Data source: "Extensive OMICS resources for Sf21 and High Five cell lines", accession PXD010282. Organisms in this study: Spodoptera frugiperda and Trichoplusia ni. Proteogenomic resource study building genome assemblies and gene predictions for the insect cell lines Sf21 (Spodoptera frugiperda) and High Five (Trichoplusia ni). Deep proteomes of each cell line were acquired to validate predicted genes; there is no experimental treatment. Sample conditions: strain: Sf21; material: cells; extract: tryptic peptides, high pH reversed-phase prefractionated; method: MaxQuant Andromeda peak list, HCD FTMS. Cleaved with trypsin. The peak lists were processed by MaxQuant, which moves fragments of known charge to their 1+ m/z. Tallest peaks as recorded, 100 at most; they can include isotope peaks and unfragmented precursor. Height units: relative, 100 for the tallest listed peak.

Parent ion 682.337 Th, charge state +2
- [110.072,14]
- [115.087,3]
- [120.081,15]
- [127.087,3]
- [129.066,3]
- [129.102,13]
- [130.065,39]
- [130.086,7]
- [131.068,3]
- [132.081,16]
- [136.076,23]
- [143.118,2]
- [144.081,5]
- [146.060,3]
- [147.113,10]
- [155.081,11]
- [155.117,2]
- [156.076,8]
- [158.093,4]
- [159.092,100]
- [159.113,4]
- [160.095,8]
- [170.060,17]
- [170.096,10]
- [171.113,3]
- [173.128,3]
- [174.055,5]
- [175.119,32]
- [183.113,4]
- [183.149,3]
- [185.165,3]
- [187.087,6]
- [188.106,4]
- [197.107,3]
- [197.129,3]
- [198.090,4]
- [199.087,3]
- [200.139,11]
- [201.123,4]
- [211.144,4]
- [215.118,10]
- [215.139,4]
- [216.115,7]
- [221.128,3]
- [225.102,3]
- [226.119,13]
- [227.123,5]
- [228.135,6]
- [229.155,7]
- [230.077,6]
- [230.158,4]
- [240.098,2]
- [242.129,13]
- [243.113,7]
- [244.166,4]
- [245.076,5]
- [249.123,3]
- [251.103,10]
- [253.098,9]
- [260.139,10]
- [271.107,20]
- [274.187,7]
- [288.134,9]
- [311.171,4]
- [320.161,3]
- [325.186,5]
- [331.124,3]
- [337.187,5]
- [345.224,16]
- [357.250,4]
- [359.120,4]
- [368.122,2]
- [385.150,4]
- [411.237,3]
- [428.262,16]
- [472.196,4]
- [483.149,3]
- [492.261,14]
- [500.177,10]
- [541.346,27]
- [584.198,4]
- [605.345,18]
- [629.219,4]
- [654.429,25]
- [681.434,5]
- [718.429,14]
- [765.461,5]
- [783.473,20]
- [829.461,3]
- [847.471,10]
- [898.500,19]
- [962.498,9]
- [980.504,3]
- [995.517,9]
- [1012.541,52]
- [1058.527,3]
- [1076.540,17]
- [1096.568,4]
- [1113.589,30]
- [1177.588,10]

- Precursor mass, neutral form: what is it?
  First m/z − 1.00728, then × 2: 1362.659 Da.

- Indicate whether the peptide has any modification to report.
  Yes (oxidation on M8).

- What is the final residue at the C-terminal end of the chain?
  That is arginine (R).

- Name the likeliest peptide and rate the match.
  WTNDELLM[Oxidation]AVR
Estimated confidence: confident

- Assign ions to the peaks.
  158.093 -> y1-NH3+; 159.092 -> W immonium; 160.095 -> W immonium isotope; 175.119 -> y1+; 260.139 -> a2+; 274.187 -> y2+; 288.134 -> b2+; 331.124 -> int TND; 345.224 -> y3+; 359.120 -> int NDE; 385.150 -> b3-NH3+; 428.262 -> y4-CH4SO+; 492.261 -> y4+; 500.177 -> b4-NH3+; 541.346 -> y5-CH4SO+; 605.345 -> y5+; 629.219 -> b5-NH3+; 654.429 -> y6-CH4SO+; 718.429 -> y6+; 783.473 -> y7-CH4SO+; 829.461 -> y7-H2O+; 847.471 -> y7+; 898.500 -> y8-CH4SO+; 962.498 -> y8+; 1012.541 -> y9-CH4SO+; 1058.527 -> y9-H2O+; 1076.540 -> y9+; 1113.589 -> y10-CH4SO+; 1177.588 -> y10+

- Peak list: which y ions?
  y1, y2, y3, y4, y5, y6, y7, y8, y9 and y10.